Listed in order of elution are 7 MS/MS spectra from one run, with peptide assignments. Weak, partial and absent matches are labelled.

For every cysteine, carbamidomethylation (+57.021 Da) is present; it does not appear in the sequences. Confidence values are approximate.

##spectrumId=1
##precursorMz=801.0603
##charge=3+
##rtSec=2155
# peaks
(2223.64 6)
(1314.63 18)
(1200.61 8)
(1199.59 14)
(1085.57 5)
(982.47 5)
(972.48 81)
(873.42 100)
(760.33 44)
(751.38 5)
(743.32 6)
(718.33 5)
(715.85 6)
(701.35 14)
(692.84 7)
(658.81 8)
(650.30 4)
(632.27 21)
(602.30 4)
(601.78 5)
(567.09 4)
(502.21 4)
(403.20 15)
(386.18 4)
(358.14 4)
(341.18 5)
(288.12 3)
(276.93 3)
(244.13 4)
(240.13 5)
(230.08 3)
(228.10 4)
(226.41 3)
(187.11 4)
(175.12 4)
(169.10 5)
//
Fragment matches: 175.12 y1+ +R; 403.20 y3+ +NN; 632.27 y5+ +ND; 760.33 y6+ +Q; 873.42 y7+ +I; 972.48 y8+ +V; 1085.57 y9+ +I; 1314.63 y11+ +NN(deam); 187.11 b2+ +VS; 502.21 b5+ +AED; 658.81 b13++; 386.18 y3-NH3+; 169.10 b2-H2O+; 240.13 b3-H2O+; 650.30 b13-NH3++; 230.08 internal-NN(deam); 244.13 internal-DK; 288.12 internal-SAE; 358.14 internal-QND
Peptide: VSAEDKGTGNKNN(deam)IVIQNDNNR
Confidence: 0.55
Also possible: VSAEDKGTGNKN(deam)NIVIQNDNNR (0.35)
The site of the modification is ambiguous.
Protein match: HSPA5 (MEDL_40066, A0A8S3T5E1)

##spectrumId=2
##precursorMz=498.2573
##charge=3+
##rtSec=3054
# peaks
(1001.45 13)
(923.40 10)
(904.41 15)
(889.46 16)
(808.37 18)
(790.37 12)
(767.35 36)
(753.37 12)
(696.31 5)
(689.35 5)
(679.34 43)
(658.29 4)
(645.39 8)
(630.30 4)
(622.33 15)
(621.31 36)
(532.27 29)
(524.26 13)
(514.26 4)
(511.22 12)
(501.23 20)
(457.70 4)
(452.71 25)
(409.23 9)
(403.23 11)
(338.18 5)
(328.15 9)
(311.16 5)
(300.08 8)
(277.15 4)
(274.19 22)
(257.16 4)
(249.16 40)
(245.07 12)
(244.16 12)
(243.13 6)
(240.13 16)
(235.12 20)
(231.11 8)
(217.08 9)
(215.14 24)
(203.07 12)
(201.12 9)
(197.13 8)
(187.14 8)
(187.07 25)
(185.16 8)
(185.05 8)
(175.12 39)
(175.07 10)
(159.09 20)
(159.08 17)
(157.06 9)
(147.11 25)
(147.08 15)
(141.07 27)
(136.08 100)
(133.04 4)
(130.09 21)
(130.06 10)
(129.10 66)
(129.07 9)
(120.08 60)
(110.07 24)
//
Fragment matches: 147.11 y1+ +K; 696.31 y5+; 767.35 y6+ +A; 904.41 y7+ +H; 452.71 y7++; 1001.45 y8+ +P; 501.23 y8++; 277.15 b2+ +LY; 129.10 y1-H2O+; 130.09 y1-NH3+; 249.16 a2+; 110.07 imm(H); 120.08 imm(F); 133.04 imm(C(cam)); 136.08 imm(Y)
Peptide: LYITPHANQCFK as its M+1 isotope
Confidence: 0.90
Share of listed intensity explained: 41%
Protein match: Exocyst complex component 2 (MEDL_49799, A0A8S3U1K5)

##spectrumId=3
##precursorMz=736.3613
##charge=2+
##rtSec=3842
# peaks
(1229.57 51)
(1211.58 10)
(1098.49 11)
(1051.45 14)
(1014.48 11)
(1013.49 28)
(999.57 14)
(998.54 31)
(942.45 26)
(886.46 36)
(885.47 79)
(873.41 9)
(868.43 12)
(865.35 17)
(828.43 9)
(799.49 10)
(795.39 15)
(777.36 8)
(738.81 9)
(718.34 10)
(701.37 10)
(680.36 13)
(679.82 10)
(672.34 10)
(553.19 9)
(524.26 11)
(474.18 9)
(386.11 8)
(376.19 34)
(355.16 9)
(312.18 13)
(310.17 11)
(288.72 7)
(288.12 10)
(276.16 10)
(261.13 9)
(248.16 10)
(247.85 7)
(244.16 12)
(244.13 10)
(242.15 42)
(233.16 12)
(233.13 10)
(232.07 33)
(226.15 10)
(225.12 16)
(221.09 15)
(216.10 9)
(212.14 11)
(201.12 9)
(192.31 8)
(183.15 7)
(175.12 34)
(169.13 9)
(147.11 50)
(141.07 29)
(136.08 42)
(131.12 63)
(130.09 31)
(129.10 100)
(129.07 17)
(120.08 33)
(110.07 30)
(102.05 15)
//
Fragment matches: 147.11 y1+ +K; 276.16 y2+ +E; 680.36 y5+ +KFE; 795.39 y6+ +D; 942.45 y7+ +F; 1013.49 y8+ +A; 1229.57 y10+ +SE; 242.15 b2+ +LQ; 129.10 y1-H2O+; 130.09 y1-NH3+; 225.12 b2-NH3+; 288.12 internal-SEA; 102.05 imm(E); 120.08 imm(F)
Peptide: LQSEAFDKFEEK as its M+1 isotope
Confidence: 0.99
Share of listed intensity explained: 35%
Protein match: sphinganine-1-phosphate aldolase (MEDL_47335, A0A8S3TMJ5)

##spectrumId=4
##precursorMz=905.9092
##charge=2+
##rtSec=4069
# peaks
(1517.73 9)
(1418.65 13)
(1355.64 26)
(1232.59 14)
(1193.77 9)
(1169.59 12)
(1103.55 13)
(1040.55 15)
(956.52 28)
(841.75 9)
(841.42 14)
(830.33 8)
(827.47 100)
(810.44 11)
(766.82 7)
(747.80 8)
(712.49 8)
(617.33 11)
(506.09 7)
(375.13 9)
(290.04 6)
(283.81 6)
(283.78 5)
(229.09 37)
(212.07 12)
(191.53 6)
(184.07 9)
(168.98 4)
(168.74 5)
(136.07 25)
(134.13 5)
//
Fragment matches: 827.47 y7+; 956.52 y8+ +E; 1103.55 y9+ +M(ox); 1232.59 y10+ +E; 1418.65 y12+ +DA; 229.09 b2+ +NN; 810.44 y7-NH3+; 212.07 b2-NH3+; 375.13 b3-NH3+; 136.07 imm(Y)
Peptide: NNYDAEM(ox)EPLNTNLR as its M+1 isotope
Confidence: 0.99
Share of listed intensity explained: 58%

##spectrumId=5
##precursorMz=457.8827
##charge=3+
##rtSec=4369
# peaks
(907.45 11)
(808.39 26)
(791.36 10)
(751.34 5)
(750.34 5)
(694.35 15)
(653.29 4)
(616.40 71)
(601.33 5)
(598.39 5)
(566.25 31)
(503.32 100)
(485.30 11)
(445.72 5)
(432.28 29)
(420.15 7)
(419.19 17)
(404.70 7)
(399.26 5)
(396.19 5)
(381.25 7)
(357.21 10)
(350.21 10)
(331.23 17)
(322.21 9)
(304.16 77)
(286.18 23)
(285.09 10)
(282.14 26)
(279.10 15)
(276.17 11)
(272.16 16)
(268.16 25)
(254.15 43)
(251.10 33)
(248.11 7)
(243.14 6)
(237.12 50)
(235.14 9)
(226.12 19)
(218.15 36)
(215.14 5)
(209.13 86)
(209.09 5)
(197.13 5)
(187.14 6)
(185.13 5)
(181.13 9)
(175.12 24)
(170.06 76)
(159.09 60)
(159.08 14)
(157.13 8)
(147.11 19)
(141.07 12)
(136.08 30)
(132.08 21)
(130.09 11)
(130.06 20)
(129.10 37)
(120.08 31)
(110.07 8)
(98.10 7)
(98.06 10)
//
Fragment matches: 175.12 y1+ +R; 304.16 y2+ +E; 419.19 y3+ +D; 566.25 y4+ +F; 694.35 y5+ +K; 808.39 y6+ +N; 404.70 y6++; 907.45 y7+ +V; 791.36 y6-NH3+; 396.19 y6-NH3++; 445.72 y7-NH3++; 120.08 imm(F); 136.08 imm(Y); 159.09 imm(W)
Peptide: WDYVNKFDER
Confidence: 0.99
Share of listed intensity explained: 26%
Protein match: Dermatopontin (MEDL_51546, A0A8S3U5T7)

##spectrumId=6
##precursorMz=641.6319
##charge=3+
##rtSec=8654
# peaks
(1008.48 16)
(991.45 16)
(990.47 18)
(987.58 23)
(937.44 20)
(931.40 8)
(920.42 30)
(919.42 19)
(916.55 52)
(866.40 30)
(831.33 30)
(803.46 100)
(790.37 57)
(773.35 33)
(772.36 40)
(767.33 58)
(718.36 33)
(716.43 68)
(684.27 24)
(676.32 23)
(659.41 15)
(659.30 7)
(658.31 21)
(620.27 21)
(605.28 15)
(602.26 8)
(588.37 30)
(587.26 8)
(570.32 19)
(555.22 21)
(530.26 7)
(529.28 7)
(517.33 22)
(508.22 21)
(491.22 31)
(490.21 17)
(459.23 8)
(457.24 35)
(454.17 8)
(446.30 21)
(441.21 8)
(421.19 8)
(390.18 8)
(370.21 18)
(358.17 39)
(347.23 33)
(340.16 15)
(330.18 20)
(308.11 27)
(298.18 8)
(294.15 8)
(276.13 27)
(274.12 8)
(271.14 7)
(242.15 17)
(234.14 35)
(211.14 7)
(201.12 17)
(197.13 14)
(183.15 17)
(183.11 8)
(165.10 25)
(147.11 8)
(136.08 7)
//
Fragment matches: none
Peptide: no peptide assigned

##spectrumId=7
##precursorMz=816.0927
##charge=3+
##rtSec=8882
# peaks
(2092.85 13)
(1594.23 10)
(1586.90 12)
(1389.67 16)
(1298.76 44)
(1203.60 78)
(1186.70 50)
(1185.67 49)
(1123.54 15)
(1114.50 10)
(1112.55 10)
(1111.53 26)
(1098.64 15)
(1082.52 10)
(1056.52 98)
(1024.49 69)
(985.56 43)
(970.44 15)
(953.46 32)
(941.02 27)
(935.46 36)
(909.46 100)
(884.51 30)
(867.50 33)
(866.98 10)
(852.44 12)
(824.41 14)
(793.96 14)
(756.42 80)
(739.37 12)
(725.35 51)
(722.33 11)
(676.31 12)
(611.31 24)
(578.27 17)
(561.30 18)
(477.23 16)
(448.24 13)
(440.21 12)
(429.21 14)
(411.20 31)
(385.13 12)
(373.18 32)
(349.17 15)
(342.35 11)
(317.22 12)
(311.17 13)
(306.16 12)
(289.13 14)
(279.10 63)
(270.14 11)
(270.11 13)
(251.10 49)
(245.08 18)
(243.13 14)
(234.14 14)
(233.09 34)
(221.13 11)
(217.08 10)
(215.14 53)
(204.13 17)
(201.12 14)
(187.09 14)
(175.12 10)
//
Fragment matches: 204.13 y2+ +GK; 317.22 y3+ +L; 756.42 y7+; 884.51 y8+ +K; 985.56 y9+ +T; 1098.64 y10+ +L; 1185.67 y11+ +S; 1298.76 y12+ +L; 866.98 y16++; 279.10 b2+ +YD; 1112.55 b20-H2O++; 251.10 a2+; 311.17 internal-PVN; 440.21 internal-PVNE
Peptide: YDEGTFFSSILSLTKPVNELGK as its M+1 isotope
Confidence: 0.90
Share of listed intensity explained: 27%
Protein match: CADPS (MEDL_29974, A0A8S3S7D8)

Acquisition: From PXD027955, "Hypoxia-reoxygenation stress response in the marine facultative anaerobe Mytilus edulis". This sample is of Mytilus edulis origin. Experimental condition: material: digestive gland mitochondria; extract: phosphoprotein enrichment; treatment: normoxic control. Digestion of the proteins employed trypsin. Acquired on Q Exactive.